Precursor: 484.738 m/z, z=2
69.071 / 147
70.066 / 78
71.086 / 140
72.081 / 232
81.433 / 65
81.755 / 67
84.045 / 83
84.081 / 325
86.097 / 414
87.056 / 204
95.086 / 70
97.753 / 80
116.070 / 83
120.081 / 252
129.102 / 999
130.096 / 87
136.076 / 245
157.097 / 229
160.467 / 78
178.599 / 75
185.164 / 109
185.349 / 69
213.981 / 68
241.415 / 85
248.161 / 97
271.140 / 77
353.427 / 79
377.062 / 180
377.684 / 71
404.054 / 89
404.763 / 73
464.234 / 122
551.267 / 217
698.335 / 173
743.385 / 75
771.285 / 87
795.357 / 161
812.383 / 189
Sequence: GVNFSSETK
Estimated confidence: 99%
Modified residues: none
Molecular formula: C41H65N11O16
Calculated monoisotopic mass: 967.4611 Da
Intensity explained: 56%
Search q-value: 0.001
Observed mass: 967.461 Da
Order not shown by the fragments: G1-V2, S6-E7, T8-K9
Fragment ions: 248.161 = y2, 464.234 = y4, 551.267 = y5, 698.335 = y6, 812.383 = y7, 157.097 = b2, 271.140 = b3, 795.357 = y7-NH3, 129.102 = a2, 72.081 = Imm-V, 84.045 = Imm-E-H2O, 84.081 = Imm-K-NH3, 87.056 = Imm-N, 120.081 = Imm-F

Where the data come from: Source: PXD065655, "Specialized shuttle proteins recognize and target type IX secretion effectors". The sample was sourced from Flavobacterium johnsoniae. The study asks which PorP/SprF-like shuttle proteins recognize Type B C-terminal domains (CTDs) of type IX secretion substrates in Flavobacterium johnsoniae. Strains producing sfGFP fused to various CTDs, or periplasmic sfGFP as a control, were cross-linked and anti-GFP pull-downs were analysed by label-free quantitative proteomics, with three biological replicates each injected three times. Recorded for this sample: strain: CJ1827 (streptomycin-resistant derivative of ATCC 17061); material: cell lysate; medium: Casitone Yeast Extract (CYE); extract: anti-GFP co-immunoprecipitation after DSSO cross-linking. The protease used was trypsin. MS/MS acquired on Q Exactive Plus. Note that fragments of known charge are reported as if singly charged.